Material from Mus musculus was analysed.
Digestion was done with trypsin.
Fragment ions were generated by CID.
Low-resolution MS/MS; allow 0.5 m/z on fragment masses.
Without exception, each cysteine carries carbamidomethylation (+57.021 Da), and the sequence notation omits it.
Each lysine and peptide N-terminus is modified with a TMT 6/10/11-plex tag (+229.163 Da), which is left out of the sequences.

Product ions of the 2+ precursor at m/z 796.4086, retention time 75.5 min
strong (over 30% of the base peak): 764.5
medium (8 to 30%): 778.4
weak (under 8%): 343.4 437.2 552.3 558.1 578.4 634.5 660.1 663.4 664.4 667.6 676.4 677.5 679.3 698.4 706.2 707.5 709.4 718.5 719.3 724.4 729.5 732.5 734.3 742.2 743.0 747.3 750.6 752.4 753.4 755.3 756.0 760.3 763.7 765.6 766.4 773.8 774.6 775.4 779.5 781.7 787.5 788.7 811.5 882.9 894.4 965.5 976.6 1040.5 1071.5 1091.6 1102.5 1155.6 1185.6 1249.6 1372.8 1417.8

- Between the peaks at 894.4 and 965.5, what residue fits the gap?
  With a residue mass of 71.0, alanine (A) matches the gap of 71.1.

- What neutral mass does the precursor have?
  Mass (neutral) 1590.803 Da, computed as (m/z − 1.00728) × 2.

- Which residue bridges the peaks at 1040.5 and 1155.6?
  Delta = 115.1; match: aspartate (D) (residue mass 115.0).

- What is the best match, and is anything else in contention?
  LM[+15.9949]HAIGGDDYVR, high, 99%

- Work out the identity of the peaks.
  y3 437.2 | y4 552.3 | y7-NH3 764.5 | y7-NH3 isotope 765.6 | prec-H2O^2 787.5 | y8 894.4 | y9 965.5 | b8 1040.5 | y10 1102.5 | b9 1155.6

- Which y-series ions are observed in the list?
  y3, y4, y8, y9 and y10.

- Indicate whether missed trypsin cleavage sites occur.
  None were missed.

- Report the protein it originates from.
  Prenylcysteine oxidase 1 (Pcyox1, Q9CQF9), residues 182 to 193.